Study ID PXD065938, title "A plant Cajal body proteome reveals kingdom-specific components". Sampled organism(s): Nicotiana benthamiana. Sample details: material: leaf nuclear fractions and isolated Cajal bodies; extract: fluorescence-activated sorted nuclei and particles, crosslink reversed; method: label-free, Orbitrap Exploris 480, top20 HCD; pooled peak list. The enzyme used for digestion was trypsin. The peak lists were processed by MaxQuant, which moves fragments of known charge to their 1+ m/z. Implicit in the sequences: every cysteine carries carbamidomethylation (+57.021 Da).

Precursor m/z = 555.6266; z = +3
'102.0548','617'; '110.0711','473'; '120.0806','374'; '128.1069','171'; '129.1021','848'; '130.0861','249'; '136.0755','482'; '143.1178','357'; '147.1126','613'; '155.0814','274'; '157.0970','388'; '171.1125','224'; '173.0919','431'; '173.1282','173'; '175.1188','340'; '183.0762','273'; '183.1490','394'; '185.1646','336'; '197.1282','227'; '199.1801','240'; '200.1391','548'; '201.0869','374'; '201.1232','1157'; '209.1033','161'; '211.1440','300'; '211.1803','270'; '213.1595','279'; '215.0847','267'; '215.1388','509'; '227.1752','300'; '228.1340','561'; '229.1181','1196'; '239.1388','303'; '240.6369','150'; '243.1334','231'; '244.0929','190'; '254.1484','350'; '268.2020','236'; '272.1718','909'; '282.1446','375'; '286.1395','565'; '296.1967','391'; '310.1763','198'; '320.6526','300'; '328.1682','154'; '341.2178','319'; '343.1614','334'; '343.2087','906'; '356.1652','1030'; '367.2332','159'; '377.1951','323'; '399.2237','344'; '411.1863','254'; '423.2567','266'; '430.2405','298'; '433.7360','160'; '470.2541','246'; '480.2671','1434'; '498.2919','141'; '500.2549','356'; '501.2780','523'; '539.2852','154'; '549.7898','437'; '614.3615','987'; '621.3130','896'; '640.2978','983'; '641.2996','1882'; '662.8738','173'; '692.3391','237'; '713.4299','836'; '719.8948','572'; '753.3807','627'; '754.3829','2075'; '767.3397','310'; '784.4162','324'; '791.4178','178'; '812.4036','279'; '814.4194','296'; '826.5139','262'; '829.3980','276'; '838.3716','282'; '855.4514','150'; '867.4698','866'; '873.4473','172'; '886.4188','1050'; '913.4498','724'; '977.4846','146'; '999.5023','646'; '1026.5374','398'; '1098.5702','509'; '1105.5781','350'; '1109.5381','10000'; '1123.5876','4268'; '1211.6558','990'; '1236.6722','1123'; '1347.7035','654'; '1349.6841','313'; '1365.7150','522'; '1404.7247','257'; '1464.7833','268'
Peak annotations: 147.1126 -> y1 | 310.1763 -> y2 | 423.2567 -> y3 | 812.4036 -> y6 | 913.4498 -> y7 | 1026.5374 -> y8 | 1123.5876 -> y9 | 1236.6722 -> y10 | 1365.7150 -> y11 | 1464.7833 -> y12 | 201.0869 -> b2 | 129.1021 -> y1-H2O | 130.0861 -> y1-NH3 | 1105.5781 -> y9-H2O | 1347.7035 -> y11-H2O | 183.0762 -> b2-H2O | 282.1446 -> b3-H2O | 411.1863 -> b4-H2O | 102.0548 -> a1 | 173.0919 -> a2 | 110.0711 -> immonium H | 136.0755 -> immonium Y
Candidate: EAVELPLTHHDLYK
Reliability: firm, 99%
Modifications: none
Elemental formula: C76H117N19O23
Monoisotopic mass: 1663.8570 Da
Precursor error: +0.6 ppm
Matched intensity: 23%
Bond coverage: 10 of 13